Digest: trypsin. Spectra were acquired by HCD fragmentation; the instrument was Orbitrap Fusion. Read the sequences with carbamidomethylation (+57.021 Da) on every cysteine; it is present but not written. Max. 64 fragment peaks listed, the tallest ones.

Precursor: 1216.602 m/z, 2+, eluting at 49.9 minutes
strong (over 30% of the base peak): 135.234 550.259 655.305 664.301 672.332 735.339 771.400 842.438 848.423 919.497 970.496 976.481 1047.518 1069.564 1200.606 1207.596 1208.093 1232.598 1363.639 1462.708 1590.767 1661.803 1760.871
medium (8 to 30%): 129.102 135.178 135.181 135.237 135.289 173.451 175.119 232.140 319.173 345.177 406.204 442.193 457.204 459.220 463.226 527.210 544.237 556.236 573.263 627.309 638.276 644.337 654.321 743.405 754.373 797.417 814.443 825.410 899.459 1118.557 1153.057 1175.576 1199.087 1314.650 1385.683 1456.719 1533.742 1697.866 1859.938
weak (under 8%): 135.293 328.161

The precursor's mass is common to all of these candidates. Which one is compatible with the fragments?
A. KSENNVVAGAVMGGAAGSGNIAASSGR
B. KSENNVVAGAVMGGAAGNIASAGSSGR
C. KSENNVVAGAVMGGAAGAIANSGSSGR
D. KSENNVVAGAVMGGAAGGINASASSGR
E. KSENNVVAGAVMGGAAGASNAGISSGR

Choice C, KSENNVVAGAVMGGAAGAIANSGSSGR. b and y ions matched to peaks: 29 for A, 30 for B, 35 for C, 29 for D and 30 for E.

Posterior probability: 99%
Peak assignments: y1 at 175.119, y2 at 232.140, y3 at 319.173, internal NNV at 328.161, b3 at 345.177, y4 at 406.204, b4-NH3 at 442.193, internal ENNV at 457.204, b4 at 459.220, y5 at 463.226, y6 at 550.259, b5-NH3 at 556.236, b5 at 573.263, a6 at 644.337, b6-H2O at 654.321, b6-NH3 at 655.305, y7 at 664.301, b6 at 672.332, y8 at 735.339, a7 at 743.405, b7-NH3 at 754.373, b7 at 771.400, a8 at 814.443, b8-NH3 at 825.410, b8 at 842.438, y9 at 848.423, b9 at 899.459, b10 at 970.496, y11 at 976.481, y12 at 1047.518, b11 at 1069.564, y13 at 1118.557, y14 at 1175.576, b12 at 1200.606, parent-H2O++ at 1207.596, parent-NH3++ at 1208.093, y15 at 1232.598, b14 at 1314.650, y16 at 1363.639, b15 at 1385.683, b16 at 1456.719, y17 at 1462.708, y18 at 1533.742, y19 at 1590.767, y20 at 1661.803, b19 at 1697.866, y21 at 1760.871, y22 at 1859.938